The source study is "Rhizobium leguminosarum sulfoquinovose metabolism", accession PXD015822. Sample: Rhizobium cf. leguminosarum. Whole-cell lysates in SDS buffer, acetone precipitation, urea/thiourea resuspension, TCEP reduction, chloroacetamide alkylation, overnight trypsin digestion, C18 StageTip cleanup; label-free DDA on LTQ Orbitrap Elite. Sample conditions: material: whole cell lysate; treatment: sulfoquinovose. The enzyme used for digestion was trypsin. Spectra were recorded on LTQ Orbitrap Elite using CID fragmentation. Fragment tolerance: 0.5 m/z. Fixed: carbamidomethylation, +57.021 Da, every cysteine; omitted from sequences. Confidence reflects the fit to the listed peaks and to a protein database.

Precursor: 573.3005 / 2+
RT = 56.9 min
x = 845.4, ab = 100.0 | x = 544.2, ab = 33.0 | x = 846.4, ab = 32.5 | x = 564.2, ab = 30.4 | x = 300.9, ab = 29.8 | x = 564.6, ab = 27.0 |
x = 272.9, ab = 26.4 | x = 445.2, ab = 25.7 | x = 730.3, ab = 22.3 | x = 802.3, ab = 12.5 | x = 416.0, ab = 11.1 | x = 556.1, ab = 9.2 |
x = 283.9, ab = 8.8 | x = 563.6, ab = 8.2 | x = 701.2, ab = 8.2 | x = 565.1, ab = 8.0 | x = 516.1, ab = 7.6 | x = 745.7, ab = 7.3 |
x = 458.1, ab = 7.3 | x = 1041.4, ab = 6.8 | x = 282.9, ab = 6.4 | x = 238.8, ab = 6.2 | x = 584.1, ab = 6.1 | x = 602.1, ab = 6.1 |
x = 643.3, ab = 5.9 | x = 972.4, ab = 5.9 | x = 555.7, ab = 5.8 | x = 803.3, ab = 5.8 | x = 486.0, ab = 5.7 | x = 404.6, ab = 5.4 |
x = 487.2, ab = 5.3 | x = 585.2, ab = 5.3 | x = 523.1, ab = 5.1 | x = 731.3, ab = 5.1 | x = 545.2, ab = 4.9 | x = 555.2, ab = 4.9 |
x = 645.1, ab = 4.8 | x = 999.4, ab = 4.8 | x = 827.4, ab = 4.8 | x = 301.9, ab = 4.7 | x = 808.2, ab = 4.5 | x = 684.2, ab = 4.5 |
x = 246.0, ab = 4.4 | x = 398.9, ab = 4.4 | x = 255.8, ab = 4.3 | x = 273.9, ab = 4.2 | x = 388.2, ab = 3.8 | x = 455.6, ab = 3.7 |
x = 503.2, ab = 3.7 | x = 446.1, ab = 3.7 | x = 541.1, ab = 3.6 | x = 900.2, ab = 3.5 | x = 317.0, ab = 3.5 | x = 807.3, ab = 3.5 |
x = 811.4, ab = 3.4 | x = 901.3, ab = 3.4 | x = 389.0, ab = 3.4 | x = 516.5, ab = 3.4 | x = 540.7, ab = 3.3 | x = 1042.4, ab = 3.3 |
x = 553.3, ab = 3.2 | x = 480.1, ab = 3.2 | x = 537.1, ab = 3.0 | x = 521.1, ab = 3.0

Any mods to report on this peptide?
No modifications to list.

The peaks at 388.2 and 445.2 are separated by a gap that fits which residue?
Gap 57.0: glycine (G), residue mass 57.0.

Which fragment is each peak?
{"y2": 246.0, "a2": 272.9, "b2-H2O": 282.9, "b2-NH3": 283.9, "b2": 300.9, "y3": 317.0, "y4": 388.2, "b3-NH3": 398.9, "b3": 416.0, "y5": 445.2, "y5 iso1": 446.1, "b4-NH3": 486.0, "b4": 503.2, "y6": 544.2, "y6 iso1": 545.2, "precursor-H2O(2+)": 564.2, "b5-H2O": 584.1, "b5": 602.1, "y7": 643.3, "b6-NH3": 684.2, "b6": 701.2, "y8": 730.3, "y8 iso1": 731.3, "y9-H2O": 827.4, "y9": 845.4, "y9 iso1": 846.4, "b9": 900.2, "b10": 999.4}

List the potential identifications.
#1 NWDSVVGAAVK - 0.99

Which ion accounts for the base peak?
The identity of the m/z 845.4 peak is y9: the last 9 residues (DSVVGAAVK), charge 1+.